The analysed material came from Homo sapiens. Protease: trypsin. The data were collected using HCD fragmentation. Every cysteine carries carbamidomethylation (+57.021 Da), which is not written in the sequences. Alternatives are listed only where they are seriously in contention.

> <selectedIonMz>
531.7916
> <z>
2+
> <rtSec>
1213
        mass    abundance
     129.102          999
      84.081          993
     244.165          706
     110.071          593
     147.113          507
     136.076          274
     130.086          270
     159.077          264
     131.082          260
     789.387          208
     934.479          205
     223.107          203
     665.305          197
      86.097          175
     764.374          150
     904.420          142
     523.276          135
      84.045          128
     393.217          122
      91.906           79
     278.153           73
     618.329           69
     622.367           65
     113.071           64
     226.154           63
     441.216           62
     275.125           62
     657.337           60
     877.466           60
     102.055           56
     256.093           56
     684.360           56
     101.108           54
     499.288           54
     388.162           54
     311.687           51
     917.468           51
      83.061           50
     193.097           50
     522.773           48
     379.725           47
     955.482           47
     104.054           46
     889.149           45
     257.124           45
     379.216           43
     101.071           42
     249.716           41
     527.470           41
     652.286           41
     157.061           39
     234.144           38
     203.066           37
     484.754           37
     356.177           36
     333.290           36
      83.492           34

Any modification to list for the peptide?
None.

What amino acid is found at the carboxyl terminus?
Lysine [K].

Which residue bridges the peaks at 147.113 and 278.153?
gap=131.040; residue=methionine (M); residue mass=131.040

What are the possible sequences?
KGIVSHYMK
How sure: 99%

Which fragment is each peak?
y1+ +K	147.113
y2+ +M	278.153
y3+ +Y	441.216
y5+ +SH	665.305
y6+ +V	764.374
y7+ +I	877.466
y8+ +G	934.479
b6+	622.367
b6++	311.687
b7++ +Y	393.217
y1-H2O+	129.102
y1-NH3+	130.086
a1+	101.108
precursor-NH3++	523.276
internal SHY	388.162
imm K-NH3	84.081
imm L/I	86.097
imm M	104.054
imm H	110.071
imm Y	136.076

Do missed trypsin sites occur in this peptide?
The count is 1, after K1.

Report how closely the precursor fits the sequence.
The calculated m/z comes out at 531.7919, for an error of -0.5 ppm.

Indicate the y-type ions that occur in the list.
y1, y2, y3, y5, y6, y7 and y8.